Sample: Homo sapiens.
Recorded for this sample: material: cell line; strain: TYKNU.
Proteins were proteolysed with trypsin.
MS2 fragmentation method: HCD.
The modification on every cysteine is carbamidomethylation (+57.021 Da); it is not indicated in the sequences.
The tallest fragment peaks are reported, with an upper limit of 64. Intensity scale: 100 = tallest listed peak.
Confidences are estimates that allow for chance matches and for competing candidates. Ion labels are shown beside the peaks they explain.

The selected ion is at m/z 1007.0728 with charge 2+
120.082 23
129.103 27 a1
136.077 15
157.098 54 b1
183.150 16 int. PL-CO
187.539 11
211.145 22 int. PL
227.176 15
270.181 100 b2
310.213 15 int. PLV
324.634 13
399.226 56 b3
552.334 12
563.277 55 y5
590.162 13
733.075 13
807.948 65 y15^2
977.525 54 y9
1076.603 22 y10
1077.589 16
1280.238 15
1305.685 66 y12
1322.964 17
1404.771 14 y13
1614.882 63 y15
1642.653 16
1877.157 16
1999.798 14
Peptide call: [Carbamyl]-LLEPLVTQVTTLVNTSNK, probability 0.90
Mods: carbamylation on the N-terminus; Elemental formula: C88H153N23O30; Calculated monoisotopic mass: 2012.1154 Da; Share of listed intensity explained: 75%; Backbone bonds with an ion: 8 of 17; Source protein: Catenin alpha-2 (CTNNA2, P26232); Observed mass: 2012.131 Da; Order not fixed by the main ion series: P4-L5, T7-Q8, T10-V13, N14-K18